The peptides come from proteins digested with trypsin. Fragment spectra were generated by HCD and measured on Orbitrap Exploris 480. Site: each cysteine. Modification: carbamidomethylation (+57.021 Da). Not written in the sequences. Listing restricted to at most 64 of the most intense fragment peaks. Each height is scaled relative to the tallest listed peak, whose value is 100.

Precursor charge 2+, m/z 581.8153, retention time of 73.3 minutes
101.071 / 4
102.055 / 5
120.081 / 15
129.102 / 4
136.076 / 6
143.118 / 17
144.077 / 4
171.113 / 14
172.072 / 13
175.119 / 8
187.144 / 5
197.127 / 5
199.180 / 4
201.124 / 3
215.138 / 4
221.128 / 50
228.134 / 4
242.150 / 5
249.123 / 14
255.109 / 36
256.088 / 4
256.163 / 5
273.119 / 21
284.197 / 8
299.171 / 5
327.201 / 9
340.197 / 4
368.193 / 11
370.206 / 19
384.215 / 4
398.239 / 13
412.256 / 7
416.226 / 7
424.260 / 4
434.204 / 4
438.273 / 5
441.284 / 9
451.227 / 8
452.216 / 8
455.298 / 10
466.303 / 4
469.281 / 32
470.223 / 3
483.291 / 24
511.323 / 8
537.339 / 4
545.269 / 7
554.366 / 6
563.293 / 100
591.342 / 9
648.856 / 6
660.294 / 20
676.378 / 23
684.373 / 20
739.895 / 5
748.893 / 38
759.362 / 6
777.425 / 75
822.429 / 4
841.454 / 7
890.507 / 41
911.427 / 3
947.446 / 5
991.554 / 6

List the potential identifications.
1. NGTITIPYAGR, confident

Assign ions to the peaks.
136.076 is imm(Y); 144.077 is a_2; 172.072 is b_2; 175.119 is y_1; 187.144 is internal TI-CO; 197.127 is internal TI-H2O; 215.138 is internal TI; 255.109 is b_3-H2O; 273.119 is b_3; 368.193 is b_4-H2O; 470.223 is b_5-NH3; 563.293 is y_5; 676.378 is y_6; 777.425 is y_7; 890.507 is y_8; 991.554 is y_9

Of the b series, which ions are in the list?
b2 and b3.

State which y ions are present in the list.
y1, y5, y6, y7, y8 and y9.

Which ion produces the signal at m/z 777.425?
You are looking at y_7 at m/z 777.425, which corresponds to the last 7 residues (TIPYAGR), charge 1+.

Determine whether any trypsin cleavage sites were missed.
The peptide contains none.